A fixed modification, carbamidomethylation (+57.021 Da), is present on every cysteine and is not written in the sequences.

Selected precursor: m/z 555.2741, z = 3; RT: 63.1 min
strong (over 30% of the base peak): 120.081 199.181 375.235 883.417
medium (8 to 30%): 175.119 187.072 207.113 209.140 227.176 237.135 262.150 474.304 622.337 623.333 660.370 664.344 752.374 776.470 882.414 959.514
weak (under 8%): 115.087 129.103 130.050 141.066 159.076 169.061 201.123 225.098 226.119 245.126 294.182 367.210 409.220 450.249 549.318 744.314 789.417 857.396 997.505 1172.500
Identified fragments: [(120.081, "F immonium"), (159.076, "a2"), (169.061, "b2-H2O"), (175.119, "y1"), (187.072, "b2"), (201.123, "int IS"), (225.098, "int SH"), (245.126, "y2-NH3"), (262.150, "y2"), (375.235, "y3"), (474.304, "y4"), (660.370, "y6"), (744.314, "b7-H2O"), (789.417, "y7"), (857.396, "b8-H2O"), (959.514, "y9"), (1172.500, "b11-H2O")]
What it could be:
1. EGFFSHGLEGEVISR	almost certain, 99%
Molecular formula: C74H110N20O24; Bond coverage: 8 of 14; Source protein: Cysteine protease (MLI01_16170, A0A4Y4B7M9); Protein positions: 463-477; Measured neutral mass: 1662.800 Da
Apparently also in the isolation window: HVVGGVDPQGVALAAFK [z=3] - b2 237.135, y2 294.182, b5 450.249, b6 549.318, b7 664.344, y8 776.470

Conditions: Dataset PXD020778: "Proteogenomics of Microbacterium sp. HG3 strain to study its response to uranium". The material is from Microbacterium sp. Experimental condition: strain: HG3. Proteins were proteolysed with trypsin. The data come from Q Exactive HF.